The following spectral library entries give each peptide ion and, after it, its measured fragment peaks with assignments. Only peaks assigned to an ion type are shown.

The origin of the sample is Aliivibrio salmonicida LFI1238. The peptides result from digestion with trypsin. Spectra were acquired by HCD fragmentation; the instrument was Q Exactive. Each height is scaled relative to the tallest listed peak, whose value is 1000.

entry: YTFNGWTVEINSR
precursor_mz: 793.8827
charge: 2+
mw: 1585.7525
120.081 778 F immonium
136.076 513 Y immonium
159.092 155 W immonium
173.128 165 TV-CO internal
175.119 211 y1
200.139 52 IN-CO internal
201.123 129 TV internal
221.128 132 TF-CO internal
228.134 79 IN internal
231.113 44 TF-H2O internal
234.124 44 FN-CO internal
237.123 374 a2
247.108 306 b2-H2O
249.123 95 TF internal
262.118 151 FN internal
262.151 78 y2
265.118 255 b2
319.140 118 FNG internal
358.151 53 NGW internal
359.168 48 y3-NH3
363.168 46 TFN internal
376.193 198 y3
394.176 121 b3-H2O
489.278 283 y4
509.202 45 b4-NH3
583.248 46 b5
618.320 436 y5
717.388 404 y6
800.428 47 y7-H2O
818.436 1000 y7
1004.516 271 y8
1061.537 426 y9
1158.555 74 y10-NH3
1175.580 272 y10
1305.626 81 y11-NH3
1322.646 121 y11
Estimated confidence: near certain

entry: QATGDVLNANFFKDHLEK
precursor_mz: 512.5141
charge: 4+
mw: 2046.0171
141.066 111 TG-H2O internal
147.113 443 y1
158.092 215 NA-CO internal
159.077 119 TG internal
182.093 142 b2-H2O
183.077 112 b2-NH3
186.087 414 NA internal
200.103 108 b2
200.139 190 LN-CO internal
228.134 230 LN internal
251.150 96 HL internal
258.145 317 y2-H2O
274.103 551 TGD internal
276.155 202 y2
284.124 140 b3-NH3
300.132 105 NAN internal
389.239 146 y3
455.189 1000 b5-H2O
456.172 180 b5-NH3
473.199 296 b5
526.300 281 y4
532.282 154 y8++
544.273 111 a6
554.258 565 b6-H2O
572.267 341 b6
589.303 229 y9++
624.823 238 y10++
641.327 272 y5
667.343 97 b7-H2O
673.332 209 y11-NH3++
681.843 457 y11++
738.386 209 y12++
769.421 201 y6
916.490 269 y7
1063.556 166 y8
Estimated confidence: near certain

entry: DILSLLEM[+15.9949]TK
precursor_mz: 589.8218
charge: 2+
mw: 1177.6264
84.045 49 E-H2O immonium
84.081 54 K-NH3 immonium
86.097 825 L/I immonium
88.040 26 a1
102.055 40 E immonium
104.053 22 M immonium
129.102 90 y1-H2O
130.086 51 y1-NH3
147.113 63 y1
199.181 34 IL-CO internal
201.123 1000 a2
215.139 21 LE-CO internal
227.175 21 IL internal
229.118 399 b2
243.133 25 LE internal
248.160 29 y2
314.207 24 a3
331.197 41 y3-CH4SO
342.202 58 b3
395.196 60 y3
411.224 68 b4-H2O
429.235 26 b4
460.240 40 y4-CH4SO
506.228 25 y4-H2O
524.239 74 y4
573.324 42 y5-CH4SO
637.322 113 y5
686.409 40 y6-CH4SO
750.407 55 y6
773.440 61 y7-CH4SO
837.440 103 y7
886.525 44 y8-CH4SO
950.522 47 y8
Estimated confidence: near certain